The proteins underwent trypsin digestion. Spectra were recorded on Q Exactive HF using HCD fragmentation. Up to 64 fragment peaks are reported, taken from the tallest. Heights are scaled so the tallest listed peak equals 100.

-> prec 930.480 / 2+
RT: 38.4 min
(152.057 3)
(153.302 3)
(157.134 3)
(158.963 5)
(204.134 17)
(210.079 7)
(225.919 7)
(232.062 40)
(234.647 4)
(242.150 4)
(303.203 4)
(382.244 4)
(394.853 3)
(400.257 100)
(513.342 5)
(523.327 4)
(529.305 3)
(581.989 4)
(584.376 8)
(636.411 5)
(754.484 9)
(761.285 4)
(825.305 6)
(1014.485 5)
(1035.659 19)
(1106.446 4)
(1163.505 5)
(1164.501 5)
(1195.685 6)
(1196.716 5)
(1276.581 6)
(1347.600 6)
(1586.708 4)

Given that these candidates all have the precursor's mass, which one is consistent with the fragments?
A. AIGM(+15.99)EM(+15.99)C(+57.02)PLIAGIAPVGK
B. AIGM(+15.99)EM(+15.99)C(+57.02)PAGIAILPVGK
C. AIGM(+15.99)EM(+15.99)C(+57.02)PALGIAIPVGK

AIGM(+15.99)EM(+15.99)C(+57.02)PALGIAIPVGK, choice C. b and y ions matched in the spectrum: 9 for A, 10 for B and 13 for C.

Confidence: 0.99
Interpreted peaks:
400.26  y4
1035.66  y11
204.13  y2
754.48  y8
584.38  y6
825.31  b7
1347.60  b13
1276.58  b12
1195.69  y12
513.34  y5
1164.50  b11 M+1
1163.51  b11
303.20  y3
523.33  PALGIA internal
242.15  b3
382.24  y4-18
157.13  a2